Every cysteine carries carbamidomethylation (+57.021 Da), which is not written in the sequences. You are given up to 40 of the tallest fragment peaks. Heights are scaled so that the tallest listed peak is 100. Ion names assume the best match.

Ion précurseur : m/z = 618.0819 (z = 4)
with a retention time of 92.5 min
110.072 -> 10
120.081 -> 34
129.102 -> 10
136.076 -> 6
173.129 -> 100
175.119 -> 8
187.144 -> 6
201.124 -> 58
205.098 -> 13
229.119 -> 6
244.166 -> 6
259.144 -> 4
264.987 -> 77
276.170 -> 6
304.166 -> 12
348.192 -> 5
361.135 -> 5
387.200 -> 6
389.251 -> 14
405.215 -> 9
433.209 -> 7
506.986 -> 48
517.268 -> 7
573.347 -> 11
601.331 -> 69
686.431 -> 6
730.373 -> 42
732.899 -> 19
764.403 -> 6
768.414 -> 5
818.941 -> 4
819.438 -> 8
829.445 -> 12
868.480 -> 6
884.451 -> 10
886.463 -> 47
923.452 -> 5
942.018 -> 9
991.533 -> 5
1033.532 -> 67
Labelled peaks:
m/z 573.347: y5
m/z 686.431: y6
m/z 732.899: y14 2+
m/z 768.414: y15 2+
m/z 818.941: y16 2+
m/z 868.480: y17 2+
m/z 942.018: y18 2+
m/z 201.124: b2
m/z 129.102: y1-H2O
m/z 173.129: a2
m/z 348.192: int FVT
m/z 361.135: int SGDT
m/z 110.072: imm H
m/z 120.081: imm F
m/z 819.438: y16 2+ isotope
Top candidate: ISGDTIFVTAPHDATSGIIGVNRK
Estimated confidence: 90%
Alternatives: none close
Modifications: none; Chemical formula: C108H177N31O35; Mass error: -1.6 ppm; Bonds covered: 8 of 23; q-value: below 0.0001; From protein: Clathrin heavy chain linker core motif domain-containing protein (DPMN_010658, A0A9D4N2N6); Position in protein: 307-330; Order not shown by the fragments: I1-S2, G3-I6, P11-I18, G20-K24

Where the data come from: Sample organism: Dreissena rostriformis bugensis. Experimental condition: material: digestive gland. For digestion, trypsin was used. Which instrument? Q Exactive HF-X.